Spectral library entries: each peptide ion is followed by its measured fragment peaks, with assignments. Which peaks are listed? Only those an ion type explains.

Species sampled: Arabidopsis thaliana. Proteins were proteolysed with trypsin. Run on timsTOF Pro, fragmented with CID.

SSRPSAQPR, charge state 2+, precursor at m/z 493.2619
484.2619	4394 p-18^2,
558.3085	2352 y5,
586.2995	1522 b6,
655.3621	10000 y6,
686.3601	1127 a7,
714.3605	4288 b7
Certainty: firm